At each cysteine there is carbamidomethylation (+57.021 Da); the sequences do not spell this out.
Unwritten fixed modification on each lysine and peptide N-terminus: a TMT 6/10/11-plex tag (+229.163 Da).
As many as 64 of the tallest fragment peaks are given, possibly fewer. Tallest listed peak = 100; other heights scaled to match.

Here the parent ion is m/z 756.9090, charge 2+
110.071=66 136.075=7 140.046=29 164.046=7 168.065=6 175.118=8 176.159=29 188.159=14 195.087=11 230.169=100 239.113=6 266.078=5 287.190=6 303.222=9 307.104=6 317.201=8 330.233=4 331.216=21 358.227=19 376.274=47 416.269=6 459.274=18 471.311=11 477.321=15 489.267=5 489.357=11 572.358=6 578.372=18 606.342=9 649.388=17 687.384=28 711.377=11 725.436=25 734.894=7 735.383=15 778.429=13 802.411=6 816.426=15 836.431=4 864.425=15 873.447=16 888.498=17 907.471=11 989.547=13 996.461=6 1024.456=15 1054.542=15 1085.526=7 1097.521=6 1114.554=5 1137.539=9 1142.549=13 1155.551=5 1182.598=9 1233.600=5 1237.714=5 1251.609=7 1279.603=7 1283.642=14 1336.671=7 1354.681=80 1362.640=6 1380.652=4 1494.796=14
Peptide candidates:
  TQFEECLK | 0.99
Molecular formula: C61[13C]8H111N13[15N]2O20S; Precursor mass error: -1.7 ppm; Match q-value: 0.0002; From protein: Uncharacterized protein (NEMVEDRAFT_v1g240988, A7RVK1); Protein positions: 210-217; Species: Nematostella vectensis
Interpreted peaks: 376.274 [y1+ +K]; 489.357 [y2+ +L]; 649.388 [y3+ +C]; 778.429 [y4+ +E]; 907.471 [y5+ +E]; 1054.542 [y6+ +F]; 1182.598 [y7+ +Q]; 331.216 [b1+ +T]; 459.274 [b2+ +Q]; 606.342 [b3+ +F]; 735.383 [b4+ +E]; 864.425 [b5+ +E]; 1024.456 [b6+ +C]; 1137.539 [b7+ +L]; 303.222 [a1+]; 836.431 [a5+]; 996.461 [a6+]; 230.169 [tag ion]

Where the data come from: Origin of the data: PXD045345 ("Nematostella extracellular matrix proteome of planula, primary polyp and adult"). The sample analysed here came from Nematostella vectensis. Protease for the digest: trypsin. Instrument: Q Exactive.